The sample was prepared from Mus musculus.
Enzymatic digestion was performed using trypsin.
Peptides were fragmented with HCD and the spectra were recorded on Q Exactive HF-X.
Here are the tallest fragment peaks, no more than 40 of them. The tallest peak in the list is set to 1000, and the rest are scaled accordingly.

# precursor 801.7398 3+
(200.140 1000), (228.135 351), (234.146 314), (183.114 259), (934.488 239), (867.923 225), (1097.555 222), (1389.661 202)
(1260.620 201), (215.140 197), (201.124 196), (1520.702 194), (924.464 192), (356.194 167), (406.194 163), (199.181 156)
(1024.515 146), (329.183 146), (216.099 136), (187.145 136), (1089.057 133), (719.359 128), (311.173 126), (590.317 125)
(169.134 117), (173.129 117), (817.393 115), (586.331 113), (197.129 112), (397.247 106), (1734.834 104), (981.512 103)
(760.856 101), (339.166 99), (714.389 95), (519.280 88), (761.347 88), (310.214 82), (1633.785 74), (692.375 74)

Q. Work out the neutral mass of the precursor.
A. First m/z − 1.00728, then × 3: 2402.198 Da.

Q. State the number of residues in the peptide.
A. 21 residues long.

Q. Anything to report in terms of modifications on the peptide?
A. No, nothing to report.

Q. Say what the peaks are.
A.
y2 +SK	234.146
y4 +GD	406.194
y5 +L	519.280
y6 +A	590.317
y7 +E	719.359
y9 +SK	934.488
y10 +Y	1097.555
y11 +Y	1260.620
y12 +E	1389.661
y13 +M	1520.702
y13²⁺	760.856
y14 +L	1633.785
y14²⁺	817.393
y15 +T	1734.834
y15²⁺	867.923
y16²⁺ +I	924.464
y18²⁺ +SL	1024.515
b2 +NL	228.135
b3 +Q	356.194
b3-NH3	339.166
a2	200.140
internal SL-CO	173.129
internal SL-H2O	183.114
internal IT-CO	187.145
internal IT-H2O	197.129
internal SL	201.124
internal IT	215.140
internal QS	216.099
internal LQS-H2O	311.173
internal LQS	329.183

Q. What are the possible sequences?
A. NLQSLITLMEYYSKEALGDSK (prob. 99%)